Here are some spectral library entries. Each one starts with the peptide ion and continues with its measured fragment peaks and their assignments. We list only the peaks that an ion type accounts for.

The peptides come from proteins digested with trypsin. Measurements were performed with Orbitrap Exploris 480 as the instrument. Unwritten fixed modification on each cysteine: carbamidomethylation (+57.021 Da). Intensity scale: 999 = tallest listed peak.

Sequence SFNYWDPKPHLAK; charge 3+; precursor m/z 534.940
110.071 78 immonium H
120.081 351 immonium F
129.102 867 y1-H2O+
130.086 131 y1-NH3+
136.076 532 immonium Y
147.113 390 y1+
159.091 126 immonium W
207.113 999 a2+
218.150 120 y2+
235.107 138 b2+
565.345 570 y5+
790.492 934 y7+
905.520 153 y8+
Chance of being right: 0.99

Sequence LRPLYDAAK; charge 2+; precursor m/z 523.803
129.102 182 y1-H2O+
130.086 148 y1-NH3+
136.076 19 immonium Y
147.113 242 y1+
183.149 14 int PL-CO
200.139 20 y2-H2O+
211.144 23 int PL
218.150 113 y2+
253.166 165 b2-NH3+
270.193 83 b2+
289.187 118 y3+
404.214 26 y4+
452.335 12 a4+
480.328 44 b4+
489.234 68 int PLYD
560.272 16 int PLYDA
567.274 28 y5+
615.396 30 a5+
631.307 15 int PLYDAA
643.392 45 b5+
680.361 10 y6+
758.419 988 b6+
777.413 198 y7+
801.460 59 a7+
812.433 11 b7-NH3+
829.456 470 b7+
872.499 318 a8+
900.494 350 b8+
1046.598 999 precursor+
Chance of being right: 0.99

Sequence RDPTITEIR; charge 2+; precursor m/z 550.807
175.119 57 y1+
255.109 18 b2-NH3+
271.177 14 y2-NH3+
272.136 84 b2+
288.203 115 y2+
427.218 19 int DPTI
518.292 10 y4+
541.801 13 precursor-H2O++
684.365 15 b6+
785.411 40 a7+
796.389 14 b7-NH3+
813.408 152 b7+
829.477 208 y7+
898.498 15 a8+
926.494 27 b8+
944.503 28 y8+
1100.604 999 precursor+
Chance of being right: 0.99